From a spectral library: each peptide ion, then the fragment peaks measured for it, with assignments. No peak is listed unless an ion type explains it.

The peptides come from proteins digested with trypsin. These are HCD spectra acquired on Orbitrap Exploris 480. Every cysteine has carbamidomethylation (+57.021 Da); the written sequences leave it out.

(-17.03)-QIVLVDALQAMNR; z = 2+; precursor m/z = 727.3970
175.1185	5	y1
185.1644	10	int(IV-CO)
213.1592	5	int(IV)
286.1391	5	int(VDA)
289.1607	10	y2
296.1984	5	a3
324.1901	34	b3
328.1859	10	int(LVD)
409.2797	19	a4
420.2030	10	y3
437.2740	41	b4
491.2395	18	y4
536.3428	14	b5
602.2728	3	y5-NH3
619.2979	21	y5
651.3732	6	b6
722.4133	4	b7
732.3787	21	y6
803.4181	24	y7
901.4062	6	y8-NH3
918.4426	100	y8
1017.5121	36	y9
1130.6061	6	y10
Confidence in the match: 0.99

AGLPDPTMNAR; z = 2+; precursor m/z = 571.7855
129.0656	2	b2
175.1190	4	y1
185.0919	16	int(PD-CO)
213.0867	42	int(PD)
242.1495	8	b3
246.1559	1	y2
326.1721	1	int(LPD)
345.1730	25	y6^2
360.1977	3	y3
402.6875	3	y7^2
442.2093	1	y8-H2O^2
451.2125	29	y8^2
491.2378	4	y4
507.7536	3	y9^2
592.2858	5	y5
671.3264	2	y6-H2O
672.3141	2	y6-NH3
689.3390	100	y6
804.3662	18	y7
901.4183	53	y8
Confidence in the match: 0.99

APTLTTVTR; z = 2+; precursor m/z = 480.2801
141.1021	50	a2
169.0970	35	b2
175.1187	31	y1
252.1340	9	b3-H2O
270.1456	22	b3
276.1683	7	y2
375.2343	8	y3
387.2269	9	y7-H2O^2
444.7599	32	y8^2
476.2821	27	y4
577.3290	89	y5
690.4145	57	y6
773.4451	11	y7-H2O
791.4608	100	y7
888.5121	8	y8
Confidence in the match: 0.99